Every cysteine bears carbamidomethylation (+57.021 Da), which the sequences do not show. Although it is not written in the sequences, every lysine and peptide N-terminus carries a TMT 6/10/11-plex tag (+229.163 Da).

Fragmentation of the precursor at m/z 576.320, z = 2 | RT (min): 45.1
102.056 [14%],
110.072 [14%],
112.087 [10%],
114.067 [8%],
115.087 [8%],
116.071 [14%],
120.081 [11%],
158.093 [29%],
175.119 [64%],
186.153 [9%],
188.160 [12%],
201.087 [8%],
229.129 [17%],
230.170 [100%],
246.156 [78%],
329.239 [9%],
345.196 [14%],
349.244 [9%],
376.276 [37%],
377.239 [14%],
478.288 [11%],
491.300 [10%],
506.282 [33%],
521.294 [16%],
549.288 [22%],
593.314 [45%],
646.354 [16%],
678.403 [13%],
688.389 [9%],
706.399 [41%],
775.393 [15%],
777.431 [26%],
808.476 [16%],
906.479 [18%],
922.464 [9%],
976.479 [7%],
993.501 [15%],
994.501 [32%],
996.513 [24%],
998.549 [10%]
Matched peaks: 102.056 -> immonium E; 112.087 -> immonium R-17; 120.081 -> immonium F; 158.093 -> y1-17; 175.119 -> y1; 201.087 -> int(AE); 229.129 -> y2-17; 230.170 -> tag ion; 246.156 -> y2; 349.244 -> a1; 377.239 -> b1; 478.288 -> a2; 506.282 -> b2; 593.314 -> b3; 646.354 -> y6; 678.403 -> a4; 688.389 -> b4-18; 706.399 -> b4; 775.393 -> y7; 777.431 -> b5; 906.479 -> b6
Proposed peptides:
1. FESLAEAR [almost certain]
Mods: only the fixed ones
Chemical formula: C48[13C]4H83N12[15N]O16
Calculated monoisotopic mass: 1150.6185 Da
Share of listed intensity explained: 67%
Backbone bonds with an ion: 7 of 7
Species: Mus musculus
Observed mass: 1150.625 Da

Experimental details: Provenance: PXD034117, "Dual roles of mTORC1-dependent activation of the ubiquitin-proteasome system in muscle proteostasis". The sample was taken from Mus musculus. The sample: material: skeletal muscle. The protease here was trypsin. Instrument | Q Exactive HF.